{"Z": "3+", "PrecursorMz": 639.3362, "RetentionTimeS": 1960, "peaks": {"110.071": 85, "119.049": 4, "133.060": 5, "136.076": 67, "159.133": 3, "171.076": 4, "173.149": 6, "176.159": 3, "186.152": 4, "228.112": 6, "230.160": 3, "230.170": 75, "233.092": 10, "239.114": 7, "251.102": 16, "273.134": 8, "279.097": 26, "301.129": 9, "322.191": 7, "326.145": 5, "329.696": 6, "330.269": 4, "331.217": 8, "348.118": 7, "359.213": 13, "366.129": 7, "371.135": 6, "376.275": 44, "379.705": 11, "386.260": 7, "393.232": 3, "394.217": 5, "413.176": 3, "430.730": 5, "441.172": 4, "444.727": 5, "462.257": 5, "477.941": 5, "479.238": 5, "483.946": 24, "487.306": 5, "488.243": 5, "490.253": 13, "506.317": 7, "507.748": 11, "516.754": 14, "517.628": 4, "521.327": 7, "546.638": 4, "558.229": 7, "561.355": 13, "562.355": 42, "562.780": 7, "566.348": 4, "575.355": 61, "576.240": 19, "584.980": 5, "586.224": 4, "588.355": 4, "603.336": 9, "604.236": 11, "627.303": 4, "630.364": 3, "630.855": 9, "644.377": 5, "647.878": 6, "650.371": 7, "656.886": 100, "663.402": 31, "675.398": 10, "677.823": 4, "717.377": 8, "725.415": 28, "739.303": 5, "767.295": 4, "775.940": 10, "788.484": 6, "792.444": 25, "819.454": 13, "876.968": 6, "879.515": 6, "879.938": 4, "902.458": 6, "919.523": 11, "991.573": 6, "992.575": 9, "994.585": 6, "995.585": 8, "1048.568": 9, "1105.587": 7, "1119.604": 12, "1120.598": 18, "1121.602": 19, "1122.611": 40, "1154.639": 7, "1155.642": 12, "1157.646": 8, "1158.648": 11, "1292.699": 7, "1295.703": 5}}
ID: YDSTHYK(+229.16)ETWK(+229.16)
Probability: 99%
Molecular formula: C83[13C]8H132N18[15N]2O25; Calculated mass: 1914.9882 Da; Mass error: -0.7 ppm; Intensity explained: 61%; Cleavages seen: 10 of 10; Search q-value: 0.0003; Taxon: Mus musculus; Measured neutral mass: 1914.987 Da
Identified fragments:
- 110.071: immonium H
- 136.076: immonium Y
- 230.170: tag ion
- 239.114: internal TH
- 251.102: a2
- 273.134: internal HY-CO
- 279.097: b2
- 301.129: internal HY
- 326.145: internal STH
- 348.118: b3-H2O
- 366.129: b3
- 376.275: y1
- 441.172: internal DSTH
- 487.306: internal K(+229.16)E
- 517.628: y8 3+
- 521.327: internal YK(+229.16)
- 546.638: y9 3+
- 562.355: y2
- 562.780: b7 2+
- 566.348: y5-H2O 2+
- 575.355: y5 2+
- 576.240: a5
- 584.980: y10 3+
- 586.224: b5-H2O
- 588.355: internal K(+229.16)ET
- 604.236: b5
- 627.303: b8 2+
- 647.878: y6-H2O 2+
- 650.371: internal YK(+229.16)E
- 656.886: y6 2+
- 663.402: y3
- 677.823: b9 2+
- 725.415: y7 2+
- 739.303: a6
- 767.295: b6
- 775.940: y8 2+
- 792.444: y4
- 819.454: y9 2+
- 876.968: y10 2+

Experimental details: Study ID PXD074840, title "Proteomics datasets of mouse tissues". Organism(s): Mus musculus. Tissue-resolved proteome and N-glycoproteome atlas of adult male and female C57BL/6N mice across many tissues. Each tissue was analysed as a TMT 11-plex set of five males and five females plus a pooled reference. Sample conditions: strain: C57BL/6N; sex: male and female mixed in TMT set. The protein sample was treated with trypsin for digestion. Peptides were fragmented with HCD and the spectra were recorded on Orbitrap Exploris 240.